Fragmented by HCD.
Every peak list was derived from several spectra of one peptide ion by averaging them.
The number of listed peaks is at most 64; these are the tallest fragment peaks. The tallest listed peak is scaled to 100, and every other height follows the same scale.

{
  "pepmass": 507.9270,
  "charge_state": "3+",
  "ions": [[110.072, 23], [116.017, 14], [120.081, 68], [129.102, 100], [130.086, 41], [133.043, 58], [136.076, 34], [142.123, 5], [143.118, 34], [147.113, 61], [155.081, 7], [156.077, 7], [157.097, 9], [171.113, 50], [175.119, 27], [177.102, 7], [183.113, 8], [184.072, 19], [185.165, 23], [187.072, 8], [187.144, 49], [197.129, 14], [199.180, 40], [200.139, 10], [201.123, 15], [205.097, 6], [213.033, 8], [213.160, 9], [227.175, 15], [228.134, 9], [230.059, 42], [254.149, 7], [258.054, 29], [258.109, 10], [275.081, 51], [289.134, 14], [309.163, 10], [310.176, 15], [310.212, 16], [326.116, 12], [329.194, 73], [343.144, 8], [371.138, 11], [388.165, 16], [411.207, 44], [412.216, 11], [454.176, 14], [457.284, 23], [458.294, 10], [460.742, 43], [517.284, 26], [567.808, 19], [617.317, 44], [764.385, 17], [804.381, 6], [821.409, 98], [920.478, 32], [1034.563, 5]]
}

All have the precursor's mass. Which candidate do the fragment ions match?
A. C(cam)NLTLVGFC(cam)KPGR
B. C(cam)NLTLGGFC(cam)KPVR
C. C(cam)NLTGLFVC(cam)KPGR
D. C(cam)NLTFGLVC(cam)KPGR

Candidate A: C(cam)NLTLVGFC(cam)KPGR. In terms of matched b and y ions, the counts are 14 for A, 7 for B, 9 for C and 9 for D.

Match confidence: very strong
Ion assignments:
| m/z | ion |
|---|---|
| 120.081 | F immonium |
| 129.102 | internal VG-CO |
| 133.043 | a(1) |
| 155.081 | internal PG |
| 157.097 | internal VG |
| 175.119 | y(1) |
| 177.102 | internal GF-CO |
| 185.165 | internal LV-CO |
| 200.139 | internal NL-CO |
| 205.097 | internal GF |
| 213.160 | internal LV |
| 228.134 | internal NL |
| 258.054 | b(2)-NH3 |
| 275.081 | b(2) |
| 289.134 | internal C(cam)K |
| 309.163 | y(5)++ |
| 329.194 | y(3) |
| 371.138 | b(3)-NH3 |
| 388.165 | b(3) |
| 411.207 | y(7)++ |
| 457.284 | y(4) |
| 458.294 | y(4) isotope |
| 460.742 | y(8)++ |
| 517.284 | y(9)++ |
| 567.808 | y(10)++ |
| 617.317 | y(5) |
| 764.385 | y(6) |
| 804.381 | y(7)-NH3 |
| 821.409 | y(7) |
| 920.478 | y(8) |